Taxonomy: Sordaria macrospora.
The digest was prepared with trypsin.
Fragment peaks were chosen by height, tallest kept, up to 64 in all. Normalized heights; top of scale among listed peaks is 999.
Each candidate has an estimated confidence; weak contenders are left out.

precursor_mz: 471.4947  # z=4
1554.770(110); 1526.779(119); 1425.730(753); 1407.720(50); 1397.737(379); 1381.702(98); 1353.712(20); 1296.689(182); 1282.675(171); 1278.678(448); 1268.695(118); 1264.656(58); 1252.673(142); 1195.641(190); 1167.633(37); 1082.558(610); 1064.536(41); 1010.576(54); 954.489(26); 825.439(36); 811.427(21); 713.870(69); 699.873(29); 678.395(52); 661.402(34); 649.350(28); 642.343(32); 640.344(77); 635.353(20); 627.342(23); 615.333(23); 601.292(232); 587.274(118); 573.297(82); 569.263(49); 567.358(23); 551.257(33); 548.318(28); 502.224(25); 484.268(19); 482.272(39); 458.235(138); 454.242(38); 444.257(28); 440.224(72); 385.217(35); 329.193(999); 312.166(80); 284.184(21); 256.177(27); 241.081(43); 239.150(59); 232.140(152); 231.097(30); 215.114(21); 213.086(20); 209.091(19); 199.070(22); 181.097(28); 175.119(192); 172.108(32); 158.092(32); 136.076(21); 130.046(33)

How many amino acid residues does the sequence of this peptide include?
Residues: 16.

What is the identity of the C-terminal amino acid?
R (arginine).

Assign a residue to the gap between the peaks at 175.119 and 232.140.
The gap comes to 57.021. The residue that fits is glycine (G), residue mass 57.021.

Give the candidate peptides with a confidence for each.
VRESEPLRDITEEPGR [99%]

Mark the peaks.
y1-NH3+ = 158.092, y1+ = 175.119, int(TE-H2O) = 213.086, y2-NH3+ = 215.114, int(TE) = 231.097, y2+ = 232.140, b2-NH3+ = 239.150, b2+ = 256.177, y3-NH3+ = 312.166, y3+ = 329.193, b3+ = 385.217, y4-H2O+ = 440.224, b4-H2O+ = 454.242, y4+ = 458.235, int(PLRD) = 482.272, b8++ = 484.268, int(RESE) = 502.224, y5-H2O+ = 569.263, a5+ = 573.297, y5+ = 587.274, b5+ = 601.292, b7+ = 811.427, b9+ = 1082.558, b10+ = 1195.641, y11-H2O+ = 1264.656, a11+ = 1268.695, b11-H2O+ = 1278.678, y11+ = 1282.675, b11+ = 1296.689, a12+ = 1397.737, b12-H2O+ = 1407.720, b12+ = 1425.730, a13+ = 1526.779, b13+ = 1554.770